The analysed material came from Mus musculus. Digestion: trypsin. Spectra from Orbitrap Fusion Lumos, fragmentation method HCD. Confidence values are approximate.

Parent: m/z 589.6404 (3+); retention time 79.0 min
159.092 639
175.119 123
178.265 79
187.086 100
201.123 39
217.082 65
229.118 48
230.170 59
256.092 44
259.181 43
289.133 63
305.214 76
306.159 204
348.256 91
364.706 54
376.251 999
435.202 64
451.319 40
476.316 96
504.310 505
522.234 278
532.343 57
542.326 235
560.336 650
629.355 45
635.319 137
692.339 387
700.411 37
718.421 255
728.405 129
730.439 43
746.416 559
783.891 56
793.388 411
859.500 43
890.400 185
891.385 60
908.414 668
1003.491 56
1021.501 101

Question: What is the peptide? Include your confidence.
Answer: (tmtpro)-APSWIDTGLSEMR
Match confidence: near certain

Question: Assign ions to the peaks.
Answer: 159.092 (immonium W) | 175.119 (y1) | 201.123 (int LS) | 217.082 (int DT) | 229.118 (int ID) | 289.133 (y2-NH3) | 305.214 (whole tag) | 306.159 (y2) | 348.256 (a1) | 376.251 (b1) | 435.202 (y3) | 522.234 (y4) | 532.343 (a3) | 542.326 (b3-H2O) | 560.336 (b3) | 635.319 (y5) | 692.339 (y6) | 718.421 (a4) | 728.405 (b4-H2O) | 746.416 (b4) | 793.388 (y7) | 859.500 (b5) | 890.400 (y8-H2O) | 891.385 (y8-NH3) | 908.414 (y8) | 1003.491 (y9-H2O) | 1021.501 (y9)

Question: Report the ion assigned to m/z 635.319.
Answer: The ion observed at m/z 635.319 is y5. It represents the last 5 residues (LSEMR), charge 1+.

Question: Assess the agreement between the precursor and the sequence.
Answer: The m/z should be 589.6404 in theory, so the error is 0.0 ppm.

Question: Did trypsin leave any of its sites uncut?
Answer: No missed cleavages.